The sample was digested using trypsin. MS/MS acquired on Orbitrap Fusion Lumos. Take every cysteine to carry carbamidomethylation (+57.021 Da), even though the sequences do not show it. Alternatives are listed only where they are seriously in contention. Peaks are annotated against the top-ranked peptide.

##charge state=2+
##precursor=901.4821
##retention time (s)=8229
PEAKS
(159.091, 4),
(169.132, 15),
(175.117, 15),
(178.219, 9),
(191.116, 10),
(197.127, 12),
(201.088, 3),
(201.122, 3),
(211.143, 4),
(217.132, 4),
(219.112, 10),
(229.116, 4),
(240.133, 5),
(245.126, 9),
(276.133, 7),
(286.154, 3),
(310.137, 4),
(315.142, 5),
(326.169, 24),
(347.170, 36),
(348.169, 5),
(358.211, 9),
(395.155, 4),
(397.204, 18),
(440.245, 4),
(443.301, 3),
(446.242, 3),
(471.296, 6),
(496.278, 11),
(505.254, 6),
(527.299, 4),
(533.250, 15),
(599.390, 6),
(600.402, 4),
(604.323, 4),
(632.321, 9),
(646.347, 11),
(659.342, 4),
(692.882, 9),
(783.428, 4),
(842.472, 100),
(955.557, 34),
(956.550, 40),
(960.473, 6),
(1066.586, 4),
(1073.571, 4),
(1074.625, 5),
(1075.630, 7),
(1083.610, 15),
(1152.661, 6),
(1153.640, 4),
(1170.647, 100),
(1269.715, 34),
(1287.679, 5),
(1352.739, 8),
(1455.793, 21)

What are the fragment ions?
ion	m/z
y(8)	842.47
y(11)	1170.65
b(3)	347.17
y(9)	955.56
y(12)	1269.72
y(13)	1455.79
b(4)	533.25
internal-PV-CO	169.13
y(1)	175.12
y(10)	1083.61
internal-PV	197.13
y(6)	646.35
b(2)	219.11
a(2)	191.12
b(5)	632.32
internal-FQ	276.13
a(4)	505.25
internal-QW	315.14
y(14)-H2O 2+	783.43
a(5)	604.32
y(10)-NH3	1066.59
imm(W)	159.09
internal-LD	229.12
internal-LP	211.14
internal-LD-CO	201.12
internal-WV	286.15

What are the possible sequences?
AFQWVSQLPVSGVLDR
Estimated confidence: confident, 99%

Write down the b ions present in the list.
b2, b3, b4 and b5.

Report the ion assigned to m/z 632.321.
Assignment for m/z 632.321: b(5), i.e. the first 5 residues (AFQWV), charge 1+.

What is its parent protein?
Matrix metalloproteinase-28 (MMP28, Q9H239), residues 65 to 80.